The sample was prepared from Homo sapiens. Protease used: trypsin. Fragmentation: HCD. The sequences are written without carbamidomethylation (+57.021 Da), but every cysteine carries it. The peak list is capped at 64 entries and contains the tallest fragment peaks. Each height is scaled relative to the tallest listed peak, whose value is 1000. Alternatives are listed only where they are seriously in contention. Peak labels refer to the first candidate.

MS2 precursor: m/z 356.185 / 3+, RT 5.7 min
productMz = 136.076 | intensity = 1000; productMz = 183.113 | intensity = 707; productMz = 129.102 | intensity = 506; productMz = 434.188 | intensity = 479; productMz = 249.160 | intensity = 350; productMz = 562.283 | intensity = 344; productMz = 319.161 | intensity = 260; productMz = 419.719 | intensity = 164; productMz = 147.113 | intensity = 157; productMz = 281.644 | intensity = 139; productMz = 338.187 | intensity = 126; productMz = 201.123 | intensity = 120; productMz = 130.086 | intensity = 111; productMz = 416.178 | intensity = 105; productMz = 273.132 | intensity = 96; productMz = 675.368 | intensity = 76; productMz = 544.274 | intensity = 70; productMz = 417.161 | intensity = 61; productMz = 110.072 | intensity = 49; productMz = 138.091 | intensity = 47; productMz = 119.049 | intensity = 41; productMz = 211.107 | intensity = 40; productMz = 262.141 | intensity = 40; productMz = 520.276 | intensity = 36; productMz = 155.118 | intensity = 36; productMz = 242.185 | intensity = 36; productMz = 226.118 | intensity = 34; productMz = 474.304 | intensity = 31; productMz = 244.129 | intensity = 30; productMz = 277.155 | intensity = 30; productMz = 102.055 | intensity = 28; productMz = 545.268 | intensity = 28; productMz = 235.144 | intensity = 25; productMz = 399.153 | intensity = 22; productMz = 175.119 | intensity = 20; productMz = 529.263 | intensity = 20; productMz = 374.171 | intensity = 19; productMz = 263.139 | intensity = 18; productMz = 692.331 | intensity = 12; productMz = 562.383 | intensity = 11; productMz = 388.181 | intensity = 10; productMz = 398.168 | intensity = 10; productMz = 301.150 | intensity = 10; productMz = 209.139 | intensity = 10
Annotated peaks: 147.113 (y1 +K); 262.141 (y2 +D); 319.161 (y3 +G); 434.188 (y4 +N(deam)); 562.283 (y5 +K); 281.644 (y5²⁺); 675.368 (y6 +I); 338.187 (y6²⁺); 419.719 (y7²⁺ +Y); 129.102 (y1-H2O); 130.086 (y1-NH3); 244.129 (y2-H2O); 301.150 (y3-H2O); 416.178 (y4-H2O); 417.161 (y4-NH3); 544.274 (y5-H2O); 273.132 (y5-NH3²⁺); 211.107 (b2-H2O); 374.171 (b3-H2O); 102.055 (a1); 201.123 (a2); 235.144 (int. VY-CO); 242.185 (int. IK); 249.160 (int. YI-CO); 263.139 (int. VY); 277.155 (int. YI); 520.276 (int. YIKN(deam)); 136.076 (immonium Y)
Rank 1: EVYIKN(deam)GDK (high)
Chemical formula: C47H75N11O17
Calculated monoisotopic mass: 1065.5342 Da
Observed mass: 1065.533 Da
Residues whose order the peaks leave open: E1-V2